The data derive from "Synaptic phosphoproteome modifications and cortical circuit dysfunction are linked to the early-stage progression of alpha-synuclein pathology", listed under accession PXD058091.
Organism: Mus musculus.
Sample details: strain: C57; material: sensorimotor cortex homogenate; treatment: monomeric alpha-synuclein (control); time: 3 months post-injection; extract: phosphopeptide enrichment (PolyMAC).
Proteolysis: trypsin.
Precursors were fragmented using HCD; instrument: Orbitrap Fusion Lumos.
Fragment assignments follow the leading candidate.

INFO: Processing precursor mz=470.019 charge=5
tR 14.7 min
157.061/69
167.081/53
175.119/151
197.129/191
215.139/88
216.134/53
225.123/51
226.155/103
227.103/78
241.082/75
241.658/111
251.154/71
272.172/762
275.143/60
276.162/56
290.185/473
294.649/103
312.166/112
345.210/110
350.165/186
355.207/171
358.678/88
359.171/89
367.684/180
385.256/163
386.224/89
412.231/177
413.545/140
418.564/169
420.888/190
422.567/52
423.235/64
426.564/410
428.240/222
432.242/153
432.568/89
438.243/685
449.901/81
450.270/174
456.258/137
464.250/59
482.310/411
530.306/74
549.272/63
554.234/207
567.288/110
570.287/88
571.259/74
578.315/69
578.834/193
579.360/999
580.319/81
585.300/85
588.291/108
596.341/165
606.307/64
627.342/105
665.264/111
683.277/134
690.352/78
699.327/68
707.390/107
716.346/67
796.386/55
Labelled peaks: 579.360 y5 | 272.172 y2 | 290.185 y5++ | 482.310 y4 | 385.256 y3 | 175.119 y1 | 241.658 y4++
Peptide call: QT(+79.97)IIDT(+79.97)VDPY(+79.97)PVGKPPLPR (70%)
Neutral mass: 2345.059 Da